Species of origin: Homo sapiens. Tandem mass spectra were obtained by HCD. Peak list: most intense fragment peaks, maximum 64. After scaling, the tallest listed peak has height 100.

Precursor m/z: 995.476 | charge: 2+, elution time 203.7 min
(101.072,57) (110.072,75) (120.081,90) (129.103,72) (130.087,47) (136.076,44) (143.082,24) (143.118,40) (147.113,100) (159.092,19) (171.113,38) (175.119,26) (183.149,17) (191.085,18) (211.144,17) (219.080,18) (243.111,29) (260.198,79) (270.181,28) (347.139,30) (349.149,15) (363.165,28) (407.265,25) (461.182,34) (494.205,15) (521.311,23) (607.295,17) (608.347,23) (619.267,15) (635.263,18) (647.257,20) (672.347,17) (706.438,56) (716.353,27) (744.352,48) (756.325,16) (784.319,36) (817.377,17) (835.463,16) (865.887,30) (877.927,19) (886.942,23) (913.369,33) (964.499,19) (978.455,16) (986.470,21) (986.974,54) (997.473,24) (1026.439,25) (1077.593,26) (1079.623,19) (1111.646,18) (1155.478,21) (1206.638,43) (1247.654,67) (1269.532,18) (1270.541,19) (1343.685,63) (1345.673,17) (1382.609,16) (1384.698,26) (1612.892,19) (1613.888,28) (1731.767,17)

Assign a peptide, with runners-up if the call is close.
1. SMQNWHQ(+0.98)LENLSNFIK - 0.99

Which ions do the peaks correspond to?
ion	m/z
y1	147.113
y2	260.198
y3	407.265
y4	521.311
y5	608.347
y7	835.463
y8	964.499
y9	1077.593
y10	1206.638
y11	1343.685
y11++	672.347
b2	219.080
b3	347.139
b4	461.182
b5	647.257
b6	784.319
b7	913.369
b8	1026.439
b9	1155.478
b10	1269.532
b10++	635.263
b11	1382.609
b14++	865.887
y1-H2O	129.103
y1-NH3	130.087
y14-NH3++	877.927
a2	191.085
a5	619.267
a6	756.325
precursor-H2O++	986.470
precursor-NH3++	986.974
QN internal	243.111
SNF internal	349.149
Q immonium	101.072
H immonium	110.072
F immonium	120.081
W immonium	159.092
b10 isotope	1270.541
Probable second peptide in the scan: FSQMLHPIFEEASDVIK (2+, m/z 996.00): b3 363.165, b4 494.205, b5 607.295, b6 744.352, y11 1247.654